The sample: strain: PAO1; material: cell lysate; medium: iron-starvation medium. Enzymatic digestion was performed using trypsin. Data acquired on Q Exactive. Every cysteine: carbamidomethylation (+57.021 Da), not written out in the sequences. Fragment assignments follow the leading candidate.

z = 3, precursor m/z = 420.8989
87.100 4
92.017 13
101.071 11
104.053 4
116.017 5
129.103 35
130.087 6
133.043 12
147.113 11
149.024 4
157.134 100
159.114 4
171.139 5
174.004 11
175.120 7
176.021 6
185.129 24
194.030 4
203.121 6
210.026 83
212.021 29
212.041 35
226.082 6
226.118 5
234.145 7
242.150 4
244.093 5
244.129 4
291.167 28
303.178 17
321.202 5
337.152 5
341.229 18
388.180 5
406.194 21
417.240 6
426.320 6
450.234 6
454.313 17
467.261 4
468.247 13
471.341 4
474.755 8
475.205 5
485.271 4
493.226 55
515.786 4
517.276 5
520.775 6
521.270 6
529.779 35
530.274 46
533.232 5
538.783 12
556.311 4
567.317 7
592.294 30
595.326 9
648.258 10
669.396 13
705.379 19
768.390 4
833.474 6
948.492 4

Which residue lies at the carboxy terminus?
Lysine [K].

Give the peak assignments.
147.113 y1 | 234.145 y2 | 291.167 y3 | 406.194 y4 | 493.226 y5 | 592.294 y6 | 705.379 y7 | 833.474 y8 | 417.240 y8²⁺ | 948.492 y9 | 474.755 y9²⁺ | 538.783 y10²⁺ | 595.326 y11²⁺ | 185.129 b2 | 556.311 b5 | 669.396 b6 | 129.103 y1-H2O | 130.087 y1-NH3 | 388.180 y4-H2O | 529.779 y10-H2O²⁺ | 530.274 y10-NH3²⁺ | 157.134 a2 | 242.150 int. LQ | 244.093 int. QD | 244.129 int. DK | 485.271 int. LQDK | 101.071 imm. Q

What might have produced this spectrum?
ALQDKLVSN[+0.9840]GSK
Estimated confidence: 0.99